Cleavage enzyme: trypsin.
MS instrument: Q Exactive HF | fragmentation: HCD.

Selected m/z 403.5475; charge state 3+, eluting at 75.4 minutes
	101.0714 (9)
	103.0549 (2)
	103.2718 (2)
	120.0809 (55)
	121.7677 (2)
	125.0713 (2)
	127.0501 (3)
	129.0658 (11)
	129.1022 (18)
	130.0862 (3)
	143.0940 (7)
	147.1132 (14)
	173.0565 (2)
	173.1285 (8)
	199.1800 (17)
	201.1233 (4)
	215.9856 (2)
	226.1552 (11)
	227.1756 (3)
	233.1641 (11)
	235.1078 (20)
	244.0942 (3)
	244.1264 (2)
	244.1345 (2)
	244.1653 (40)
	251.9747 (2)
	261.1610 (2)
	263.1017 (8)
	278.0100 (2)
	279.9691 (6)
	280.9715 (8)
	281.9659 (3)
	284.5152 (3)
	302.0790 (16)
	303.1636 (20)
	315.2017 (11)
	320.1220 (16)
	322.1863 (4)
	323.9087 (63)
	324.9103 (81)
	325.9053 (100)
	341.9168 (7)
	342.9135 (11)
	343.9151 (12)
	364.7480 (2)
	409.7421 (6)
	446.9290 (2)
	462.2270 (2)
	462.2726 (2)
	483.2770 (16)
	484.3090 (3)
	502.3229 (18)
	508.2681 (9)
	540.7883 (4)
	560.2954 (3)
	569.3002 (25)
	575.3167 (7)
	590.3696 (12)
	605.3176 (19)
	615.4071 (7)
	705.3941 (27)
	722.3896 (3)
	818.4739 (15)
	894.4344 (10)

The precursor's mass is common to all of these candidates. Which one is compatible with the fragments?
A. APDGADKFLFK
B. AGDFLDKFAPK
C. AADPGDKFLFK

B; AGDFLDKFAPK. Matches (b and y ions) = 2 for A, 14 for B and 2 for C.

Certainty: very strong
Assigned peaks: y1 (147.1132), y2 (244.1653), y3 (315.2017), y4 (462.2726), y5 (590.3696), y6 (705.3941), y7 (818.4739), y7^2 (409.7421), y8^2 (483.2770), y9^2 (540.7883), y10^2 (569.3002), b2 (129.0658), b3 (244.0942), b8 (894.4344), y1-18 (129.1022), y1-17 (130.0862), y2-18 (226.1552), y10-18^2 (560.2954), a2 (101.0714), int GDF (320.1220), immonium F (120.0809)